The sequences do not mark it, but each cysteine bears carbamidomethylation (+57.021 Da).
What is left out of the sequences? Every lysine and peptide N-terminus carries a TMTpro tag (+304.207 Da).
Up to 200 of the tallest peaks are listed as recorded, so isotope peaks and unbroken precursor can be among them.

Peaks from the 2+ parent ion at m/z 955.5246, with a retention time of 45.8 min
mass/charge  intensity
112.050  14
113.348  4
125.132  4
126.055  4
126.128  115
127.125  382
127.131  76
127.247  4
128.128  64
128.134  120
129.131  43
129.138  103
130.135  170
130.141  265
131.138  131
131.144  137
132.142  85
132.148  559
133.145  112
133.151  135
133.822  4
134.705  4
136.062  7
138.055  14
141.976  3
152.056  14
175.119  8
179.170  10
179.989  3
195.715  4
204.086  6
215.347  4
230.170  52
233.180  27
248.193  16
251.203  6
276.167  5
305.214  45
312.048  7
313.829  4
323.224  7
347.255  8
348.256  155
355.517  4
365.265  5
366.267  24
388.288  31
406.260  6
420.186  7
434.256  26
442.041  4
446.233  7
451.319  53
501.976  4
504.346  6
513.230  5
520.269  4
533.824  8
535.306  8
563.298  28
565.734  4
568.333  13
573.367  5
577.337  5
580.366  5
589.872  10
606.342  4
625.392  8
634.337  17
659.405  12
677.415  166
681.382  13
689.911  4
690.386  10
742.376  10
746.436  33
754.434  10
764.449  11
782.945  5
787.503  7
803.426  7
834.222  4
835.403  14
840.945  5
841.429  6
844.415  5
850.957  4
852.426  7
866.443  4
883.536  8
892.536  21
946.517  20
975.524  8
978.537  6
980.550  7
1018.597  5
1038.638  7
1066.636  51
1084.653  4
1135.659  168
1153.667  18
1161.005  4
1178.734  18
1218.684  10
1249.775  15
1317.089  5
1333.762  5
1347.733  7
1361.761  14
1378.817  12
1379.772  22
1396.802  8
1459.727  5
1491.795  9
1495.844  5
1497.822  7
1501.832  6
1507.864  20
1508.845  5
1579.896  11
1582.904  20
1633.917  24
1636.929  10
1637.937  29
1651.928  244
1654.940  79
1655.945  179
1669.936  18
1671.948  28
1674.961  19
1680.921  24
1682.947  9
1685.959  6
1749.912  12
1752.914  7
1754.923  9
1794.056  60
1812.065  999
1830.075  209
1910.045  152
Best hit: EEAKS[+79.9663]PEK [99%]
PTMs: phosphorylation on S5; Chemical formula: C62[13C]21H140N13[15N]6O28P; Monoisotopic mass: 1909.0379 Da; Matched intensity: 55%
Ion assignments: reporter ion = 126.128, reporter ion = 127.125, reporter ion = 127.131, reporter ion = 128.128, reporter ion = 128.134, reporter ion = 129.131, reporter ion = 129.138, reporter ion = 130.135, reporter ion = 130.141, reporter ion = 131.138, reporter ion = 131.144, reporter ion = 132.142, reporter ion = 132.148, reporter ion = 133.145, reporter ion = 133.151, intact tag = 305.214, a1 = 406.260, b1 = 434.256, y1 = 451.319, b4^2+ = 533.824, a2 = 535.306, b2 = 563.298, b5-98^2+ = 568.333, y2 = 580.366, y5-98^2+ = 589.872, a3 = 606.342, y6-98^2+ = 625.392, b3 = 634.337, y3-18 = 659.405, y3 = 677.415, b7-98^2+ = 681.382, y7-98^2+ = 689.911, y4-98 = 746.436, y4 = 844.415, precursor-18^2+ = 946.517, a4 = 1038.638, b4 = 1066.636, b5-98 = 1135.659, y5-98 = 1178.734, y6-98 = 1249.775, b7-98 = 1361.761, y7-98 = 1378.817, b7 = 1459.727, precursor = 1910.045

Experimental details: The analysed material came from Rattus norvegicus. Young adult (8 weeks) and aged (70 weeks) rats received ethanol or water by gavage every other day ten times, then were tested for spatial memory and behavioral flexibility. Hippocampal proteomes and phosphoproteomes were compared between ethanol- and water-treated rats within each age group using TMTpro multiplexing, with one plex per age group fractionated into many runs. Conditions of this sample: material: hippocampus; time: aged (70 weeks old at start); extract: phosphopeptide enrichment; tmt mix: ethanol gavage and water gavage rats; fraction: 5. Digestion: trypsin. Measurements were performed with Q Exactive HF as the instrument.